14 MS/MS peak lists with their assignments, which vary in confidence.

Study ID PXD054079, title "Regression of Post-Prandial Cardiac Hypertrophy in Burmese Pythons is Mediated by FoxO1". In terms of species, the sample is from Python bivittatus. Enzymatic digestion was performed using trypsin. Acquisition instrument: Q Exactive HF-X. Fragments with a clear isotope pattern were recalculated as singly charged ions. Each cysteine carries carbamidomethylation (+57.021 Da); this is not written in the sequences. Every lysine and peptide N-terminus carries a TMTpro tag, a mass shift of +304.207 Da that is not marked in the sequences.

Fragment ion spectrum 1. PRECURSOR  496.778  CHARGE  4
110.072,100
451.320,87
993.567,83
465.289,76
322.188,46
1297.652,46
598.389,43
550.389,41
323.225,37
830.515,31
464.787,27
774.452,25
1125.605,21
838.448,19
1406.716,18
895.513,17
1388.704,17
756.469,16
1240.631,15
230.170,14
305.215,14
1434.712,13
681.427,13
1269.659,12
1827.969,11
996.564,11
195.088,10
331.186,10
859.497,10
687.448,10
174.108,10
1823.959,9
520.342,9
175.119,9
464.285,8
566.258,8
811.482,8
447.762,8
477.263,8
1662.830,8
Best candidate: unknown
Precursor neutral mass: 1983.083 Da

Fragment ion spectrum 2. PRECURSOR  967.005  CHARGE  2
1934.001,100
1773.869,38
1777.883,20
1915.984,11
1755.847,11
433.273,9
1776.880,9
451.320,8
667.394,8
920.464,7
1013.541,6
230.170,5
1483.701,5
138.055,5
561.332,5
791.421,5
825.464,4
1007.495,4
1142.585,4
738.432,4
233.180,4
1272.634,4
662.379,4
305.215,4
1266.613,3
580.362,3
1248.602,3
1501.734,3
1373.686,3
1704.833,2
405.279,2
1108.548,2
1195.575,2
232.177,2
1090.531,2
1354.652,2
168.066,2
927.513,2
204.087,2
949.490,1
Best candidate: not identified
Precursor neutral mass: 1931.995 Da

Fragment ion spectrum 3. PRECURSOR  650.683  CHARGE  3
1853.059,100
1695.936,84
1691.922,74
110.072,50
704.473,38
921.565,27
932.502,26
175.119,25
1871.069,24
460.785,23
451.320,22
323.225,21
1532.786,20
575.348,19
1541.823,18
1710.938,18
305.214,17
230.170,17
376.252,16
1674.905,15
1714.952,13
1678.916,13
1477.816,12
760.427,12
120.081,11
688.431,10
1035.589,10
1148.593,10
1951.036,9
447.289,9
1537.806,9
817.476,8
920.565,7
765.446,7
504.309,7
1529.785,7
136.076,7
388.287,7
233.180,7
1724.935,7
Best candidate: unknown
Precursor neutral mass: 1949.027 Da

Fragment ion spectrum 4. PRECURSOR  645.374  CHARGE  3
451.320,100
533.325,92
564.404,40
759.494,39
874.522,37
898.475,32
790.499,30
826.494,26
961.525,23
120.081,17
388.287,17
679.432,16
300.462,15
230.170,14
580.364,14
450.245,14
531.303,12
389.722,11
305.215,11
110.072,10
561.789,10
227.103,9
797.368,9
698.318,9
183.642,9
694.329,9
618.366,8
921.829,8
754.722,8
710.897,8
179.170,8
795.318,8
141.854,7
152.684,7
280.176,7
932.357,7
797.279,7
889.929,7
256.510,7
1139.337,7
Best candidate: none found
Precursor neutral mass: 1933.100 Da

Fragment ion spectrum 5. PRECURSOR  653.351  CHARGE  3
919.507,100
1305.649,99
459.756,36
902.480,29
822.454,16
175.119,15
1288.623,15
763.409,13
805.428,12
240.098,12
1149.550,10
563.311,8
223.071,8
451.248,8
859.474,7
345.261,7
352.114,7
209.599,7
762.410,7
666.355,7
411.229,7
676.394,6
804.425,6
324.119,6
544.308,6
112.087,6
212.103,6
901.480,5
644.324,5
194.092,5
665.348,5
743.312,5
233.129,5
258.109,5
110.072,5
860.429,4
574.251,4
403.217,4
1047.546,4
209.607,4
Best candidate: no peptide assigned
Precursor neutral mass: 1957.031 Da

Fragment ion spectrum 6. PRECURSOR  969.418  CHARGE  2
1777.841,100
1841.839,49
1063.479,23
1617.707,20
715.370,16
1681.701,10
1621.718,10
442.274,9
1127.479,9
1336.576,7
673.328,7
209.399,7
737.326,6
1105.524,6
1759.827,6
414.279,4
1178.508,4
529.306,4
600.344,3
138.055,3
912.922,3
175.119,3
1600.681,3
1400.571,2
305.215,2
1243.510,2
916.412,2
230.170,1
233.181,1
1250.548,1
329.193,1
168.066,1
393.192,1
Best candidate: no peptide assigned
Precursor neutral mass: 1936.821 Da

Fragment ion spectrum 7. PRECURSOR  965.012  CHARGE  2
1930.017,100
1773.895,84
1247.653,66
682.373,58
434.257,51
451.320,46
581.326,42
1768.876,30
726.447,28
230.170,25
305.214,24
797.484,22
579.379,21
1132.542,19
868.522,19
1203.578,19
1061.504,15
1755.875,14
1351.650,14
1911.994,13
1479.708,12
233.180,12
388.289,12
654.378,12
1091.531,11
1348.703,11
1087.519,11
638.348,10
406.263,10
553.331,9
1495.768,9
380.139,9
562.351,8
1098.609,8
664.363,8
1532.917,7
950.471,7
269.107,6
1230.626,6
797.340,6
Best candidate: unknown
Precursor neutral mass: 1928.009 Da

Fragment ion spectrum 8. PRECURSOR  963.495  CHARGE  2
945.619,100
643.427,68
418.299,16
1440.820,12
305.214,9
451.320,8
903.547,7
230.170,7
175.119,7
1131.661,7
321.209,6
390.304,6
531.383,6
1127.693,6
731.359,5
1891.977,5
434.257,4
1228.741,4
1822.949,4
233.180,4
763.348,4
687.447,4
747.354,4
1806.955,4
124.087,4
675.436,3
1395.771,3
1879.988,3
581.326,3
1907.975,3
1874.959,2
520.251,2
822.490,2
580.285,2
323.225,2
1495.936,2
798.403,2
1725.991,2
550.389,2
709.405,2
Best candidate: unassigned
Precursor neutral mass: 1924.975 Da

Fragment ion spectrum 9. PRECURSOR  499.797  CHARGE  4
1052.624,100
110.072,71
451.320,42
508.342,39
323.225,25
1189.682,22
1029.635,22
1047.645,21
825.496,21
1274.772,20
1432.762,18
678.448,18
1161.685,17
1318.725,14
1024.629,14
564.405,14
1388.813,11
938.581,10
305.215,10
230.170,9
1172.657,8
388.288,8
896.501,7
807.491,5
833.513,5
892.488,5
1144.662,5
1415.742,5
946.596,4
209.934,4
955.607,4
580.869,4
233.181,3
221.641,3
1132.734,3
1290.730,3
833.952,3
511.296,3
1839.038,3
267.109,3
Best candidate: unknown
Precursor neutral mass: 1995.159 Da

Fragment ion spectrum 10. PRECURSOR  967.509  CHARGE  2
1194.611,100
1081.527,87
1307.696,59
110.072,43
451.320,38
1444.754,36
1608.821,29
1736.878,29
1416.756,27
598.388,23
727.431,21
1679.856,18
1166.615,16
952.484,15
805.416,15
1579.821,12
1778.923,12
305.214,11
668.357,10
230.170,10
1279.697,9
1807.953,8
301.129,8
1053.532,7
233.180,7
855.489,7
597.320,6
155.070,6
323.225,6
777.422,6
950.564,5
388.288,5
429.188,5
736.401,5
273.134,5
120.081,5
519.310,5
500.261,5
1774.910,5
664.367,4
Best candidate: unknown
Precursor neutral mass: 1933.003 Da

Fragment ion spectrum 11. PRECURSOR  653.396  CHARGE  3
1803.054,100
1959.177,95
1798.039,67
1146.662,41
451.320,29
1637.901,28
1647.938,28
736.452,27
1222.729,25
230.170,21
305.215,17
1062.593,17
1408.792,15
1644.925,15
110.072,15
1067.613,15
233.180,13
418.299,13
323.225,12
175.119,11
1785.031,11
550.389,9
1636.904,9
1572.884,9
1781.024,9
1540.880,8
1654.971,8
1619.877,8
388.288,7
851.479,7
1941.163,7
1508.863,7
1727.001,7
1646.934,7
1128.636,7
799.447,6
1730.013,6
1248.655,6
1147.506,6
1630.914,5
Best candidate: no reliable match
Precursor neutral mass: 1957.166 Da

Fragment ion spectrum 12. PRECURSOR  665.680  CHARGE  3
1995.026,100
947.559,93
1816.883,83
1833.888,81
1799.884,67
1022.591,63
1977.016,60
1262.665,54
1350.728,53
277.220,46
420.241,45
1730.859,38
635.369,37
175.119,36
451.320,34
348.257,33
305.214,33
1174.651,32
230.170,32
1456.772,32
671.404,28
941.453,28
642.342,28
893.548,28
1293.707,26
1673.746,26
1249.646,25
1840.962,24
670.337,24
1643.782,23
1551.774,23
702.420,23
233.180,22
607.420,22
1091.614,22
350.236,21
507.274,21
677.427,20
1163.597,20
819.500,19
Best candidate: no reliable match
Precursor neutral mass: 1994.018 Da

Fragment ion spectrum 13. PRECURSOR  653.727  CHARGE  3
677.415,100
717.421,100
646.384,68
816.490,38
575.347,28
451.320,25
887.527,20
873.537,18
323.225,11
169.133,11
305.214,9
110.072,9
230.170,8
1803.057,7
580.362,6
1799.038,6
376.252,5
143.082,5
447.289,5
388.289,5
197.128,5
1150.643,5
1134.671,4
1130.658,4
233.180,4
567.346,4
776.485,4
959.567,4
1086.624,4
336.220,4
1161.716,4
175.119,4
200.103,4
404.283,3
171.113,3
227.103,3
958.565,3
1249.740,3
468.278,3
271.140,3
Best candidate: no peptide assigned
Precursor neutral mass: 1958.159 Da

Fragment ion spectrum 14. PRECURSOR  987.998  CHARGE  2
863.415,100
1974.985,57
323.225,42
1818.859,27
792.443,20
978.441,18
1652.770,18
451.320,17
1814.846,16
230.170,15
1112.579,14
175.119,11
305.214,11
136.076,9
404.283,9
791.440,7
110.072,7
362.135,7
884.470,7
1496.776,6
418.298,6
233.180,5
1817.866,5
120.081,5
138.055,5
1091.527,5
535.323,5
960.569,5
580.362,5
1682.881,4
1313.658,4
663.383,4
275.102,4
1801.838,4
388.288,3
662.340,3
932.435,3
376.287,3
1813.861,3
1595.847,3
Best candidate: no reliable match
Precursor neutral mass: 1973.981 Da